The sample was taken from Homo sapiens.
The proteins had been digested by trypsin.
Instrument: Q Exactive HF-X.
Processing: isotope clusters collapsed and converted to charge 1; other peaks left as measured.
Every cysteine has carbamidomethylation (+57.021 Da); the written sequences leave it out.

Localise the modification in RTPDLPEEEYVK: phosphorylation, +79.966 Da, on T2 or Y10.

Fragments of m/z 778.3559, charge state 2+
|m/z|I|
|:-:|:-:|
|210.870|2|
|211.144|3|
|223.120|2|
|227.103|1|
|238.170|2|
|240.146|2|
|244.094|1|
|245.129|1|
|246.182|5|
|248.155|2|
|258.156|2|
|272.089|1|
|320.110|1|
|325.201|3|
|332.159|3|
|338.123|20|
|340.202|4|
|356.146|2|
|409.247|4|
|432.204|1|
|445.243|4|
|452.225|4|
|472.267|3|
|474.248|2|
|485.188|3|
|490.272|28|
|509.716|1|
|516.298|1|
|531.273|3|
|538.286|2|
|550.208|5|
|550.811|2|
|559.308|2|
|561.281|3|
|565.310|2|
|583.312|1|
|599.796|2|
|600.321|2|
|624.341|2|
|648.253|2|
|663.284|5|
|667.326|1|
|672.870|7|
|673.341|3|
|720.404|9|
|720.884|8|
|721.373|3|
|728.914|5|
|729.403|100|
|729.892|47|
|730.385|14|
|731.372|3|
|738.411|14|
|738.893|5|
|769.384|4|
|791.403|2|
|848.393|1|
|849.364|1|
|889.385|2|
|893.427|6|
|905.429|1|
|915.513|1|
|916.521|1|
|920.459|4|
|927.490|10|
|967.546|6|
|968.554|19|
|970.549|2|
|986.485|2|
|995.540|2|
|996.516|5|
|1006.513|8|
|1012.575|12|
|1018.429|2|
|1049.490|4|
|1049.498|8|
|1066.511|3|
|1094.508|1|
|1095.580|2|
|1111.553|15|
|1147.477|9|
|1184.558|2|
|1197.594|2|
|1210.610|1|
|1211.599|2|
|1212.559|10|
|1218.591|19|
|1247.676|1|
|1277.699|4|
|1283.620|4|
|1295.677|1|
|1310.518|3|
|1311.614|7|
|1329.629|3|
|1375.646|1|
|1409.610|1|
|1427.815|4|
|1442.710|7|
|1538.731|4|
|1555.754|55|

The residue carrying it is T2: RT(+79.97)PDLPEEEYVK. It is T2, and not Y10, that fits b2 at 338.123, b9 at 1147.477 and y10 at 1218.591.

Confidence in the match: 99%
Fragment annotation: 240.146 b2-H3PO4, 246.182 y2, 320.110 b2-H2O, 338.123 b2, 356.146 internal PEE, 409.247 y3, 452.225 b4-H3PO4, 485.188 internal PEEE, 509.716 b8++, 538.286 y4, 550.208 b4, 561.281 y9++, 565.310 b5-H3PO4, 648.253 internal PEEEY, 663.284 b5, 667.326 y5, 791.403 b7-H3PO4, 889.385 b7, 893.427 y7, 920.459 b8-H3PO4, 1006.513 y8, 1018.429 b8, 1049.490 b9-H3PO4, 1147.477 b9, 1212.559 b10-H3PO4, 1218.591 y10, 1310.518 b10, 1311.614 b11-H3PO4, 1409.610 b11